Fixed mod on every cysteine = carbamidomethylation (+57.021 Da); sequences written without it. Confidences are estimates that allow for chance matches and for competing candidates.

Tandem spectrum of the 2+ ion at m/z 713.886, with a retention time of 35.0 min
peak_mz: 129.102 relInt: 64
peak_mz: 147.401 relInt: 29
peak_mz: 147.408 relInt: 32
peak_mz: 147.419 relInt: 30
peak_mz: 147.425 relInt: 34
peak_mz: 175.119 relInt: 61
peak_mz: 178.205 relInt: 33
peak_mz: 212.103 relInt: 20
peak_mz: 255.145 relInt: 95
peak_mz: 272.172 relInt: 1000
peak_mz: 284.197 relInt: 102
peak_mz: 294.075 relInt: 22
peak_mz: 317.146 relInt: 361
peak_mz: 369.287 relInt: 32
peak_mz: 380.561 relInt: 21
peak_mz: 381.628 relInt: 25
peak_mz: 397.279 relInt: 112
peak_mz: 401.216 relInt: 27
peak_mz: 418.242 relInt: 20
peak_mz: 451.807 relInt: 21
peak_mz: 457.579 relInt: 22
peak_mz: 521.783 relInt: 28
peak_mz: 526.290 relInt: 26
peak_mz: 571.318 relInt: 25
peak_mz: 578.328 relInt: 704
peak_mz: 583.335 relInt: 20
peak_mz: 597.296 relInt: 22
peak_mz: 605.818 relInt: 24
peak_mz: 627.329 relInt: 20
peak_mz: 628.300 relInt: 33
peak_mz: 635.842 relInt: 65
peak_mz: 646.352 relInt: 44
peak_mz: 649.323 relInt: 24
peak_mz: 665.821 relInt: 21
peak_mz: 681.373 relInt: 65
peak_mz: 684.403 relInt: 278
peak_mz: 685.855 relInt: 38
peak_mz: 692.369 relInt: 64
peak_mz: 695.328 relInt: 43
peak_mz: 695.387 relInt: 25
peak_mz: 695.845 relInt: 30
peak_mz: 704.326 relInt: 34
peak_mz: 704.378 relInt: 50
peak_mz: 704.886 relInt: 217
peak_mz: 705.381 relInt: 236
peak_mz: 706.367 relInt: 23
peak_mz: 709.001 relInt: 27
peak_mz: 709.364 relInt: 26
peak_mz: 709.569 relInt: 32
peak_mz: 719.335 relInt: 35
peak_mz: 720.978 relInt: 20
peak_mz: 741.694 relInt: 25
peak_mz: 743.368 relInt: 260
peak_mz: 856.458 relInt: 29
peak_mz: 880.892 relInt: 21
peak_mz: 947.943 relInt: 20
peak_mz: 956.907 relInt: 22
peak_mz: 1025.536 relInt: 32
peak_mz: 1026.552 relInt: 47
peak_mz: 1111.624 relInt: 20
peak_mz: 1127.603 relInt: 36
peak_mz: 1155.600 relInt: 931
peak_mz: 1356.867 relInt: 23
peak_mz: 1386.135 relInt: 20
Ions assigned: 175.119 = y1 | 272.172 = y2 | 401.216 = y3 | 571.318 = y5 | 684.403 = y6 | 521.783 = y9 2+ | 578.328 = y10 2+ | 635.842 = y11 2+ | 743.368 = b7 | 856.458 = b8 | 1026.552 = b10 | 1155.600 = b11 | 255.145 = y2-NH3 | 1025.536 = y9-NH3 | 627.329 = y11-NH3 2+ | 129.102 = a2 | 1127.603 = a11 | 704.886 = prec-H2O 2+ | 705.381 = prec-NH3 2+ | 284.197 = internal LGL
Putative IDs: {"VGDISRDLGLEPR": "confident, 99%"}
Formula: C60H103N19O21
Calculated monoisotopic mass: 1425.7576 Da
Intensity explained: 72%
Cleavages seen: 8 of 12

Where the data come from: Sample details: run type: standard. Fragmentation mode: HCD. Material: synthetic peptides.